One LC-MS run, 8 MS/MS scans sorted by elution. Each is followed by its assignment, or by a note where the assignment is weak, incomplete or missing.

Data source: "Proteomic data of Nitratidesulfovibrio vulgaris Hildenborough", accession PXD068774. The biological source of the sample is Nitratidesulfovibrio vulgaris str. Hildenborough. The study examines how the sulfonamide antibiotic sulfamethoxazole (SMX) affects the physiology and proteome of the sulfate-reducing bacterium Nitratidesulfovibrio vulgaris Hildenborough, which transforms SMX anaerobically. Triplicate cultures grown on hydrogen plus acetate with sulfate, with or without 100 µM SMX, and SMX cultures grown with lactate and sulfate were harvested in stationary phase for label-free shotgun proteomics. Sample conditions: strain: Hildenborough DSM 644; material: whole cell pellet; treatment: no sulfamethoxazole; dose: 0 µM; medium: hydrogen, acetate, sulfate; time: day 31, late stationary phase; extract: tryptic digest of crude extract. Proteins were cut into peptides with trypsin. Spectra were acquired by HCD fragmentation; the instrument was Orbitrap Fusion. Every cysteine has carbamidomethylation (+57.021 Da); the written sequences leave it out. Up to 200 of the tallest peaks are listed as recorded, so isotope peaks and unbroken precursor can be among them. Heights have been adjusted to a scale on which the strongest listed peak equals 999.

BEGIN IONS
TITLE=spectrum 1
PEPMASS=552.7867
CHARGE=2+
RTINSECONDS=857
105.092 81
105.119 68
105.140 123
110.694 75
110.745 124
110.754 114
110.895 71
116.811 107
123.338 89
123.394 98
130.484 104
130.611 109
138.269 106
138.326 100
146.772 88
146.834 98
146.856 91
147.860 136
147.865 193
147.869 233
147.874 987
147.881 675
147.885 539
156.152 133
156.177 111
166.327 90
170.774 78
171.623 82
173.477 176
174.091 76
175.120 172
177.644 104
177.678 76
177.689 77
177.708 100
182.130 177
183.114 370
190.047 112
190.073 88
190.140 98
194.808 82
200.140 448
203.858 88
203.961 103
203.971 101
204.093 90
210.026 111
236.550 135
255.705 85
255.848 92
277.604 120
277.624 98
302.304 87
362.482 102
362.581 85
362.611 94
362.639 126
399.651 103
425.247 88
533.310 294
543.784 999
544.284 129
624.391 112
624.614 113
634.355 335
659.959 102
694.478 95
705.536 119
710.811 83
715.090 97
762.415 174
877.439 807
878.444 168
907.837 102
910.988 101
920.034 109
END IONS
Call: QVDQTTGTVR [90%]
PTMs: none
Formula: C44H77N15O18
Precursor mass error: +1.6 ppm
Bond coverage: 5 of 9
From protein: Efflux transporter, RND family, MFP subunit (DVU_0060, Q72G03)
Precursor neutral mass: 1103.559 Da
Order taken from the database: Q1-V2, T6-V9
Annotation:
y1+	175.120
a2+	200.140
y5+	533.310
parent-H2O++	543.784
parent-H2O++ isotope	544.284
y6+	634.355
y7+	762.415
y8+	877.439
y8+ isotope	878.444

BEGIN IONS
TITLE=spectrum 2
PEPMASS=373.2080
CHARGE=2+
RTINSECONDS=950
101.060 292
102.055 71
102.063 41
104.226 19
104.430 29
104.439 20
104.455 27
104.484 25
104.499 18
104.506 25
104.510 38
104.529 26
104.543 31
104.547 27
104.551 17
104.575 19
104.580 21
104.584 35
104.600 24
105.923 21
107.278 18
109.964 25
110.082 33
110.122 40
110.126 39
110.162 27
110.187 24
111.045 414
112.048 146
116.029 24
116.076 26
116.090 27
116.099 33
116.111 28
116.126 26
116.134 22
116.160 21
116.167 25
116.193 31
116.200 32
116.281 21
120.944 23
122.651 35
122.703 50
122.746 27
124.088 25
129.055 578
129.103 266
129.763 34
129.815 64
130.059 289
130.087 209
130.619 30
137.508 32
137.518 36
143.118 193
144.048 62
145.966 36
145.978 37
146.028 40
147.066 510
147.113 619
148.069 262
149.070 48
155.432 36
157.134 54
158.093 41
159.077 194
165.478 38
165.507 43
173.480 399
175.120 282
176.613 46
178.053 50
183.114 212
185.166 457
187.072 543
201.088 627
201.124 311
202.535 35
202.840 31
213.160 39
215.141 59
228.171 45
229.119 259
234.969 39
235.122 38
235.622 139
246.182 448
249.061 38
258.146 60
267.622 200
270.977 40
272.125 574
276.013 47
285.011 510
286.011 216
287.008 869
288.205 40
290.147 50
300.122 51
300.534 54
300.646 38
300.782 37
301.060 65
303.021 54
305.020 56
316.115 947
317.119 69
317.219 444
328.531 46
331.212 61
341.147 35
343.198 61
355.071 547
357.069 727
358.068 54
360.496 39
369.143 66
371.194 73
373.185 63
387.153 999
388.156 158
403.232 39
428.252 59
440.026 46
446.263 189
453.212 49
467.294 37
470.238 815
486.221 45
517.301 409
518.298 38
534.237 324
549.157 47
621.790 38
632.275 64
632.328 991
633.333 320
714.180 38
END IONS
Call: IDAEAVK [98%]
PTMs: none
Formula: C32H56N8O12
Precursor mass error: -0.4 ppm
Bond coverage: 6 of 6
From protein: Sulfite reductase, dissimilatory-type subunit alpha (dsvA, P45574)
Precursor neutral mass: 744.401 Da
Order taken from the database: none
Annotation:
imm. E	102.055
y1-H2O+	129.103
y1-NH3+	130.087
y1+	147.113
a2+	201.124
y2-H2O+	228.171
b2+	229.119
y2+	246.182
internal-AEA	272.125
internal-DAE	316.115
internal-DAE isotope	317.119
y3+	317.219
internal-AEAV	371.194
internal-DAEA	387.153
internal-DAEA isotope	388.156
y4-H2O+	428.252
y4+	446.263
y5+	517.301
y6+	632.328
y6+ isotope	633.333

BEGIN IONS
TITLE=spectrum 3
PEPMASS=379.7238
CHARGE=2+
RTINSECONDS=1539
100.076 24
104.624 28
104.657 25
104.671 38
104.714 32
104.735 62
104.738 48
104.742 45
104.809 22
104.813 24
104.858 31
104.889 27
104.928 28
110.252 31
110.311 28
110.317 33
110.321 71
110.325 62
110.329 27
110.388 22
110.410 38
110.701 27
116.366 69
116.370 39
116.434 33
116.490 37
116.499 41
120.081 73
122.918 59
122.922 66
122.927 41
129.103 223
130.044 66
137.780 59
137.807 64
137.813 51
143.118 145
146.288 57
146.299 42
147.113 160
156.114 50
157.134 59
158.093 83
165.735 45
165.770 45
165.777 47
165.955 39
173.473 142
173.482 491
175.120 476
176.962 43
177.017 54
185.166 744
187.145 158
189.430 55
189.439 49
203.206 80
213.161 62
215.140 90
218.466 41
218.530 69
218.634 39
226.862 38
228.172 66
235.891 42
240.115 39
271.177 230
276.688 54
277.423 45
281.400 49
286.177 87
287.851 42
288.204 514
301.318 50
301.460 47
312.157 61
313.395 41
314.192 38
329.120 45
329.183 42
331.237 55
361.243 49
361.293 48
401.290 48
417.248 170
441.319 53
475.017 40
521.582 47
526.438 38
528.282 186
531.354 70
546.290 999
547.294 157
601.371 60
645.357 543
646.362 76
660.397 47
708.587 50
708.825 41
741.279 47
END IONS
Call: no confident match
Precursor neutral mass: 757.433 Da

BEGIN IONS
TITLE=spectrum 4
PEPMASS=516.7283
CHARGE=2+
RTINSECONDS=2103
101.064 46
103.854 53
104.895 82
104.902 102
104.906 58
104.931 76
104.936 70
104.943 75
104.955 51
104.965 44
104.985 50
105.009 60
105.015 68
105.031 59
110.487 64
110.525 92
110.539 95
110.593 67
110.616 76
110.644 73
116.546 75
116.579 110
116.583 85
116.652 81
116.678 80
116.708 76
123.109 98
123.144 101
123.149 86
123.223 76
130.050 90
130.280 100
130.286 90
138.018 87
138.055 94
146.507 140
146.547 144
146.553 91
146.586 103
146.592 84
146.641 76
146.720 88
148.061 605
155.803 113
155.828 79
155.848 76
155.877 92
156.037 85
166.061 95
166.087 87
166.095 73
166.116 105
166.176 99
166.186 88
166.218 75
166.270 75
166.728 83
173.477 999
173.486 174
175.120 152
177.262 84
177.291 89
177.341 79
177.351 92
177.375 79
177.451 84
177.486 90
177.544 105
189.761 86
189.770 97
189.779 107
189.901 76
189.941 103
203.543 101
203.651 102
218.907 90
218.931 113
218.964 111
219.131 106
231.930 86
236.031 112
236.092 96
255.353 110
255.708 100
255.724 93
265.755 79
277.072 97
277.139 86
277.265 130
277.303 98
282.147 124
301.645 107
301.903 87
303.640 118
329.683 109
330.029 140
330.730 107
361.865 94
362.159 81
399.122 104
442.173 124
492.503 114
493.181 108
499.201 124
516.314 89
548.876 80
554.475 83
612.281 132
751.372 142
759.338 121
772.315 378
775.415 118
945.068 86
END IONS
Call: unidentified
Precursor neutral mass: 1031.442 Da

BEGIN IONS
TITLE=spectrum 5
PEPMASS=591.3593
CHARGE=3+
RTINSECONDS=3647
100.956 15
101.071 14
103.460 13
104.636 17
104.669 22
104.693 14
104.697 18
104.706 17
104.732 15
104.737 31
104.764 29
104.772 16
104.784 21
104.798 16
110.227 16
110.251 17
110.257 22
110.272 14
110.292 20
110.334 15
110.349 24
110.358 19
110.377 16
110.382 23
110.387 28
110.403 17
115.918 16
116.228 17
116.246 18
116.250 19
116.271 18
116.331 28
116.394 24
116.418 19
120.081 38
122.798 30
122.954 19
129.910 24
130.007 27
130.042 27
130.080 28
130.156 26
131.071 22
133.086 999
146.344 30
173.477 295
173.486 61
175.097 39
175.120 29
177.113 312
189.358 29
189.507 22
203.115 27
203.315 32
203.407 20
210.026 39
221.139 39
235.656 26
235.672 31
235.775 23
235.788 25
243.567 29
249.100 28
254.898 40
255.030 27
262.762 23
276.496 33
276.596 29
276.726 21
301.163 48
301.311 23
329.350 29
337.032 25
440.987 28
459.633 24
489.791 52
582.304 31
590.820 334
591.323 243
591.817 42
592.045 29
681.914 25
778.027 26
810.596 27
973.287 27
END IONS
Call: no reliable match
Precursor neutral mass: 1771.056 Da

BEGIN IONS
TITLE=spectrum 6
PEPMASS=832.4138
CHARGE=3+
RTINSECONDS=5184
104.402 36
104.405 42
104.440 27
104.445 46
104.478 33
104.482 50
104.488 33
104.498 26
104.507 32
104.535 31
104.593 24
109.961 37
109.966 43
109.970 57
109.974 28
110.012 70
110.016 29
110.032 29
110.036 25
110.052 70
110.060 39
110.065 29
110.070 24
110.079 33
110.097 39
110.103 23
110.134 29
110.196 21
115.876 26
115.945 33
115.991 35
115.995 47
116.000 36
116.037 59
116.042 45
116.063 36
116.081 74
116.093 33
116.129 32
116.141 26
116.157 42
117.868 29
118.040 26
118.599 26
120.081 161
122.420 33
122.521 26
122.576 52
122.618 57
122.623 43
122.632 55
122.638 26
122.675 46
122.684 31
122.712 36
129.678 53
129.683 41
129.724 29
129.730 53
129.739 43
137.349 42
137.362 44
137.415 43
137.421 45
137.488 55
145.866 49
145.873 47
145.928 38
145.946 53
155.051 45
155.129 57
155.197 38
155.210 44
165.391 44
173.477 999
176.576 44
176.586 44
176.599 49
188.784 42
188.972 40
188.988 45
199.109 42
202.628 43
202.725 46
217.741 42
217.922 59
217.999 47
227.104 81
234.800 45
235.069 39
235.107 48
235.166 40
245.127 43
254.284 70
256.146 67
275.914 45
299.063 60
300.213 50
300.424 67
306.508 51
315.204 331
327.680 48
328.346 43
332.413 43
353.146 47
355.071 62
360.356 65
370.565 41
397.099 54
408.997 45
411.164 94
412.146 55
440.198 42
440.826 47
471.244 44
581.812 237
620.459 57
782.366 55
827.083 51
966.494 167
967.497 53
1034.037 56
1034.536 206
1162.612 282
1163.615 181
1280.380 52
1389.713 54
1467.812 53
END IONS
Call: unknown
Precursor neutral mass: 2494.220 Da

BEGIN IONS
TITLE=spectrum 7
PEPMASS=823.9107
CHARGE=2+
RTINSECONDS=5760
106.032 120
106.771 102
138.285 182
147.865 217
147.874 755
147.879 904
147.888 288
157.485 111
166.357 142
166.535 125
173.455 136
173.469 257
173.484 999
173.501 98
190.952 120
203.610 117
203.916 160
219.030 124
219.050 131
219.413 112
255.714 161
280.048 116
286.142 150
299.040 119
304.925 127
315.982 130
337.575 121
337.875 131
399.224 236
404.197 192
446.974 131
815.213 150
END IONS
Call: DVALVLDMASDLPCK [50%]
Precursor neutral mass: 1645.807 Da
Annotation:
b3+	286.142
b4+	399.224
y3+	404.197

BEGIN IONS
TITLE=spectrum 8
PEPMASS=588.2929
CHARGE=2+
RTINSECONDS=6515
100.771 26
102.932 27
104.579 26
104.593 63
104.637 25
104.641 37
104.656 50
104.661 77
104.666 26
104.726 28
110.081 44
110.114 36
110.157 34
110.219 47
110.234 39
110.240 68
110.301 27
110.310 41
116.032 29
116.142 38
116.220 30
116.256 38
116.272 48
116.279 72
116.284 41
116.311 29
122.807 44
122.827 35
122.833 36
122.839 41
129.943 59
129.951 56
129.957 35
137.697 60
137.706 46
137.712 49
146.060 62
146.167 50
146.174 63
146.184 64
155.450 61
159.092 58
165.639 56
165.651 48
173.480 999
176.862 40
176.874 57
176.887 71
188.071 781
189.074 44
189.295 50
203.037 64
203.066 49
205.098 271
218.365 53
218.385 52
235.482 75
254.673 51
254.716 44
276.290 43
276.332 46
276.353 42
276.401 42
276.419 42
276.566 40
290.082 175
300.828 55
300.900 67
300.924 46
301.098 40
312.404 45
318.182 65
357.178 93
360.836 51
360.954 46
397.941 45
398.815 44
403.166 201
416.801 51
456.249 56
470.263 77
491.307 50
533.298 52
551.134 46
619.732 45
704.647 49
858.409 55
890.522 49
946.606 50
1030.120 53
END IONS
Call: VGGELLCEIW [50%]
Precursor neutral mass: 1174.571 Da
Annotation:
imm. W	159.092
y1+	205.098
y2+	318.182
b5+	456.249
b8+	858.409